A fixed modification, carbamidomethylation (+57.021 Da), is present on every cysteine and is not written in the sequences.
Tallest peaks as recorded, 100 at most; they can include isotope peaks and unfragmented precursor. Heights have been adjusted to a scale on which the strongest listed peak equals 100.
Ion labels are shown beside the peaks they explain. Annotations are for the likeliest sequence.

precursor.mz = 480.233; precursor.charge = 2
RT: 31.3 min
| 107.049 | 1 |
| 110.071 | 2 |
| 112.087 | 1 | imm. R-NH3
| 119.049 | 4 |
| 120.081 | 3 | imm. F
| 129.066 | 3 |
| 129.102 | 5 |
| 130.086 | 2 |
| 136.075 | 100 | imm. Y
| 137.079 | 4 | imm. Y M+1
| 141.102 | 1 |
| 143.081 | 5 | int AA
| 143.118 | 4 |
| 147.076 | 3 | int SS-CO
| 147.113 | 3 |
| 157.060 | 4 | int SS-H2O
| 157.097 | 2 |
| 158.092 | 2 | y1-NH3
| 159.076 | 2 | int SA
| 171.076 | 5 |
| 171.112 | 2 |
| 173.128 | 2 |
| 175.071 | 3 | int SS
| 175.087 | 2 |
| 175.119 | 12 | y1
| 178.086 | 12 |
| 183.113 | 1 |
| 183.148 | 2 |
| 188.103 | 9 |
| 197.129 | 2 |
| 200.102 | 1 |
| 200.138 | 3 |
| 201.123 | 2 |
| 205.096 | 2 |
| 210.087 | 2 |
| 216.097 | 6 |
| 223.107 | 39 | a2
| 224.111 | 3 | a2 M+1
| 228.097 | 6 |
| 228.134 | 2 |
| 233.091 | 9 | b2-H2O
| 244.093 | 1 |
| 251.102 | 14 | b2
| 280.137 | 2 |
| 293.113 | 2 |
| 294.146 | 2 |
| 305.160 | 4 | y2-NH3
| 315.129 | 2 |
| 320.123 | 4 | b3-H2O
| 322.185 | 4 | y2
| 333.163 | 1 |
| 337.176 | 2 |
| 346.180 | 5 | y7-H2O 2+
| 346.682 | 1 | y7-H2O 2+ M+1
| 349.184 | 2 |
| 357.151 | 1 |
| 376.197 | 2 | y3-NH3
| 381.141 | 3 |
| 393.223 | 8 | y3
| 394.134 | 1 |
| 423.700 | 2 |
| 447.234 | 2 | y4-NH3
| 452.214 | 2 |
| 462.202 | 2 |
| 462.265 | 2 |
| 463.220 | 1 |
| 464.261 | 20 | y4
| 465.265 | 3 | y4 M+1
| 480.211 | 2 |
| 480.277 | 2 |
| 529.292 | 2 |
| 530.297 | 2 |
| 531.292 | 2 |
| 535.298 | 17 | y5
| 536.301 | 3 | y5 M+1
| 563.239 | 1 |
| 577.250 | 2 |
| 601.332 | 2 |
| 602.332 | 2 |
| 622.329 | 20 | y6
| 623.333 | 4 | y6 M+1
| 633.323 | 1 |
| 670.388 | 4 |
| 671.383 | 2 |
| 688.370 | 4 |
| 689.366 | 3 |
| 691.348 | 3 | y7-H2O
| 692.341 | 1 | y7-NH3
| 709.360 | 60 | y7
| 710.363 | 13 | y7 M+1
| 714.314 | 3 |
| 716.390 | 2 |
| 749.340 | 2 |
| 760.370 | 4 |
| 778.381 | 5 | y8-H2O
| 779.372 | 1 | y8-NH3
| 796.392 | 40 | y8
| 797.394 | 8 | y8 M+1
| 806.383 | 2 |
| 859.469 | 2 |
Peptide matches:
1. YSSSAAAFR | 99%
Modified residues: none | Molecular formula: C42H62N12O14 | Calculated monoisotopic mass: 958.4508 Da | Precursor neutral mass: 958.451 Da | Residues the ladder does not order: none

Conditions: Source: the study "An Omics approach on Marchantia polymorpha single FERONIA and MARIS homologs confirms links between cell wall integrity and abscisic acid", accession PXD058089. The biological material was derived from Marchantia polymorpha. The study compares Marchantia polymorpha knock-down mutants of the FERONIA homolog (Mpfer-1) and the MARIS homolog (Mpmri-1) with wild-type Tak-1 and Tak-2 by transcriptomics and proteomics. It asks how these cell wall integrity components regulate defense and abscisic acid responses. Cleavage enzyme: trypsin. Recorded with HCD fragmentation (instrument: Q Exactive Plus).